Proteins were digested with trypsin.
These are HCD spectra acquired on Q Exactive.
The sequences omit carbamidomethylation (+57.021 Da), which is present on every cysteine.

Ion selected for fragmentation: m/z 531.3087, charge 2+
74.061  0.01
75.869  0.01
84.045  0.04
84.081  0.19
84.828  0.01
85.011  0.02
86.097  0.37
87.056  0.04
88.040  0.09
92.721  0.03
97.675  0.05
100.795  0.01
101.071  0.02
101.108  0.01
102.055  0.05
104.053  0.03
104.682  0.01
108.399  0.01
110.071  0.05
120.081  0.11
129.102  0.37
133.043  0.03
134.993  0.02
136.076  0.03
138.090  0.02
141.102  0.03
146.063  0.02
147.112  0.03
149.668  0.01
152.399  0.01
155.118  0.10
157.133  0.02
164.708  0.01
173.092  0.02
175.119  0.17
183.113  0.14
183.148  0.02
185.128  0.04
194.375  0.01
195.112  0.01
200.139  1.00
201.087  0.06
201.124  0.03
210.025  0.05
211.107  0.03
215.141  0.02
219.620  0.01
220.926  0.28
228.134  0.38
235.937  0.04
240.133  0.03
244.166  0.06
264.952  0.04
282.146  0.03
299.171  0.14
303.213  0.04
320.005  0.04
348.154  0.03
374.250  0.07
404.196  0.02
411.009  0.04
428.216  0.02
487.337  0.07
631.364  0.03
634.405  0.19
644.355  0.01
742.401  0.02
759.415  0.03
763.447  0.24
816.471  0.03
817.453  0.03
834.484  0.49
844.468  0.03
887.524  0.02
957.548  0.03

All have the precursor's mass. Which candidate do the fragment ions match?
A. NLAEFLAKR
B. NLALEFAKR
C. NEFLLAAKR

Candidate A. Matched b and y ions stand at 11 for A, 8 for B and 4 for C.

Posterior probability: 99%
Marked peaks:
175.119,y1
303.213,y2
374.250,y3
487.337,y4
634.405,y5
763.447,y6
834.484,y7
228.134,b2
299.171,b3
428.216,b4
759.415,b7
816.471,y7-H2O
817.453,y7-NH3
211.107,b2-NH3
282.146,b3-NH3
87.056,a1
200.139,a2
157.133,internal-LA-CO
173.092,internal-AE-CO
185.128,internal-LA
201.087,internal-AE
348.154,internal-AEF
84.045,imm E-H2O
84.081,imm K-NH3
86.097,imm L/I
101.108,imm K
102.055,imm E
120.081,imm F